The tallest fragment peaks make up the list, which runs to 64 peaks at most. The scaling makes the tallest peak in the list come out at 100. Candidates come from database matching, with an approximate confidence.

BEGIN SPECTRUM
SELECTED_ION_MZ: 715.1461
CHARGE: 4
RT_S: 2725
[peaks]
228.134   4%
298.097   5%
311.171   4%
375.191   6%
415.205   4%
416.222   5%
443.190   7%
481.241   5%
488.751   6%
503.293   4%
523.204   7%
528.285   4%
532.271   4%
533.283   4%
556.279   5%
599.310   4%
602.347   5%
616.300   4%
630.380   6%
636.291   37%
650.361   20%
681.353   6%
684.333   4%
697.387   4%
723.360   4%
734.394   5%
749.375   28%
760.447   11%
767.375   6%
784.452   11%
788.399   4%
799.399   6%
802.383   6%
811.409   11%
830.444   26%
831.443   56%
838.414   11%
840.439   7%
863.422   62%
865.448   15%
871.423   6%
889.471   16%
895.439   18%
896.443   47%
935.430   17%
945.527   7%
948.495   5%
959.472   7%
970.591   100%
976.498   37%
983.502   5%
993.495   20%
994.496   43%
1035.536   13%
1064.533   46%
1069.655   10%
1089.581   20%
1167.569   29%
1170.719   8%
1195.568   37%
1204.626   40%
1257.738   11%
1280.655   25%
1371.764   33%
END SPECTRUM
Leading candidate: HC(cam)PGAILNIISNPVNSTVPIAAETLKK
Match confidence: almost certain
Modifications: carbamidomethylation on C2 | Formula: C126H213N35O38S | Theoretical neutral mass: 2856.5531 Da | Intensity explained: 39% | Backbone bonds with an ion: 14 of 26 | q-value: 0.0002 | Observed mass: 2856.555 Da | Order taken from the database: H1-C2, P3-A5, S11-N12, P13-V14, P19-I20, A21-K27
Matched peaks: 970.591 (y9); 863.422 (b8); 636.291 (b6); 976.498 (b9); 1371.764 (y13); 749.375 (b7); 1089.581 (b10); 760.447 (y7); 784.452 (y15(2+)); 1257.738 (y12); 1069.655 (y10); 1170.719 (y11); 959.472 (b9-17); 523.204 (b5); 375.191 (b7(2+)); 488.751 (b9(2+)); 298.097 (b2); 311.171 (internal NPV)

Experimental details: Sample species: Polytomella sp. SAG 198.80. Sample conditions: strain: SAG 198.80; material: cells; medium: HBP medium with butyrate (1 gC/L); time: exponential growth phase. Enzyme: trypsin. MS instrument: Q Exactive HF.